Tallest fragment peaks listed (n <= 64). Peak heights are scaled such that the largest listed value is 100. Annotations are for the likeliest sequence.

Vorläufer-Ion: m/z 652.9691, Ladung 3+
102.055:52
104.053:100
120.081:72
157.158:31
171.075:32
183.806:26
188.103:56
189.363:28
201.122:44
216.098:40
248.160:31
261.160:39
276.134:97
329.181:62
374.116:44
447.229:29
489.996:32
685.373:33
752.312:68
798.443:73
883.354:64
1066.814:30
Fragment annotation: 248.160 = y2 +TK, 752.312 = y6, 883.354 = y7 +M, 216.098 = b2 +NT, 329.181 = b3 +L, 798.443 = b7-H2O, 188.103 = a2, 261.160 = internal LF, 276.134 = internal FQ, 374.116 = internal DEE, 102.055 = E immonium, 104.053 = M immonium, 120.081 = F immonium
Top hit: NTLFQVIEEMDEEMTK [probable, 90%]
Modified residues: none
Formula: C83H133N19O31S2
Theoretical neutral mass: 1955.8856 Da
Precursor mass error: -0.1 ppm
Cleavages seen: 5 of 15
Taxon: Bacillus subtilis
Observed mass: 1955.885 Da

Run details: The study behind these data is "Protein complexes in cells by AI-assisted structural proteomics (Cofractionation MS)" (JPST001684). The sample was prepared from Bacillus subtilis subsp. subtilis str. 168. Conditions of this sample: strain: 168. Digestion: trypsin. Instrument used: Q Exactive.